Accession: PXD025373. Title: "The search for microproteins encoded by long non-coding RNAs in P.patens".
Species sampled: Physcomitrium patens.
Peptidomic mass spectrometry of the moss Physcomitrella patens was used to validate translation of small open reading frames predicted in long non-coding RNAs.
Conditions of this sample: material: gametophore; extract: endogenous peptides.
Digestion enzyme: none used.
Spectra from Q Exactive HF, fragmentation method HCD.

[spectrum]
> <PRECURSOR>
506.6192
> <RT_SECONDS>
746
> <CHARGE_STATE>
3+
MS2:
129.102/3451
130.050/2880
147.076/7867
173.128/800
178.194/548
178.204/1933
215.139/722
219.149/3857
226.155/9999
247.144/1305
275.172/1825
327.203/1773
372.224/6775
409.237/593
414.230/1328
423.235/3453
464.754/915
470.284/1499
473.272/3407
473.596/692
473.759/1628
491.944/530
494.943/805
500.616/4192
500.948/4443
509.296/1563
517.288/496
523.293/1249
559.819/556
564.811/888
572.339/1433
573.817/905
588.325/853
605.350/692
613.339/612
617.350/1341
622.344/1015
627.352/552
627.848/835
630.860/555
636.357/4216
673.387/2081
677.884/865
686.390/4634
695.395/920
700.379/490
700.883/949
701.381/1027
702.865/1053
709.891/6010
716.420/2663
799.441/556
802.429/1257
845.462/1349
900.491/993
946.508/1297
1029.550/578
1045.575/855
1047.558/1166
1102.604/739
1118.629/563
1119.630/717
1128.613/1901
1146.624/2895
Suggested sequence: VFNRAKETVTPKQ
Reliability: 99%
PTMs: none
Formula: C67H112N20O20
Mass error: -0.3 ppm
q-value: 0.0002
Organism: Physcomitrium patens
Order not shown by the fragments: N3-R4
Peak annotations: 130.050 is y1-17, 147.076 is y1, 219.149 is a2, 226.155 is PK internal, 247.144 is b2, 275.172 is y2, 327.203 is TPK internal, 372.224 is y3, 414.230 is b7-18^2+, 423.235 is b7^2+, 464.754 is b8-18^2+, 470.284 is NRAK internal, 473.272 is y4, 473.596 is y12^3+, 473.759 is b8^2+, 500.616 is p-18^3+, 500.948 is p-17^3+, 517.288 is b4, 523.293 is b9^2+, 564.811 is b10-18^2+, 572.339 is y5, 573.817 is b10^2+, 588.325 is b5, 613.339 is b11-18^2+, 622.344 is b11^2+, 627.352 is y11-18^2+, 627.848 is y11-17^2+, 636.357 is y11^2+, 673.387 is y6, 677.884 is b12-17^2+, 686.390 is b12^2+, 700.883 is y12-18^2+, 701.381 is y12-17^2+, 709.891 is y12^2+, 716.420 is b6, 802.429 is y7, 845.462 is b7, 946.508 is b8, 1045.575 is b9, 1118.629 is a10, 1119.630 is a10 isotope, 1128.613 is b10-18, 1146.624 is b10